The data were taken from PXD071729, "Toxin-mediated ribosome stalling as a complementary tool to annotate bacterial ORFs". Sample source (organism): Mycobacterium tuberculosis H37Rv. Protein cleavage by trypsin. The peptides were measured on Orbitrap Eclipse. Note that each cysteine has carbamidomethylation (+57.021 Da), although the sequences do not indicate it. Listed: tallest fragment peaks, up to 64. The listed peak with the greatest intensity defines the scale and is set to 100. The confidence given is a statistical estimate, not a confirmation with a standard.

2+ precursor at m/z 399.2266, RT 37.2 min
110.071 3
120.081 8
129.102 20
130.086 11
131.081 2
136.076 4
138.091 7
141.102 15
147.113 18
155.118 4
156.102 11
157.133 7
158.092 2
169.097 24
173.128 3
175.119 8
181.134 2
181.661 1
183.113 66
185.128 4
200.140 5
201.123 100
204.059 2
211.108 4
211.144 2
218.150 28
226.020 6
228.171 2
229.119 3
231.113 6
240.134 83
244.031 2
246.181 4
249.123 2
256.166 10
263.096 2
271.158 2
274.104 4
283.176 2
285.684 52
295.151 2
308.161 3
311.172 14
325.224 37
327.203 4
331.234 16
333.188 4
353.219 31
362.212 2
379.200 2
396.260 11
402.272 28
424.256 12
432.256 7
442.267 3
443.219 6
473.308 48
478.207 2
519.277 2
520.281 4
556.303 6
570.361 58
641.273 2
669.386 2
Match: GALLMHR - probable, 90%
Modifications: none
Molecular formula: C34H60N12O8S
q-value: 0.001
Protein match: Uncharacterized glycosyl hydrolase Rv3401 (Rv3401, P9WN13)
Location: 206-212
Taxon: Mycobacterium tuberculosis
Precursor neutral mass: 796.439 Da
Ions assigned: 110.07 [H immonium], 158.09 [y1-17], 175.12 [y1], 295.15 [y2-17], 443.22 [y3], 556.30 [y4], 669.39 [y5]
Probably mixed in: EVPAAIAK, 2+, precursor 399.74. Ions: 147.11 [y1], 218.15 [y2], 229.12 [b2], 331.23 [y3], 402.27 [y4], 473.31 [y5], 570.36 [y6]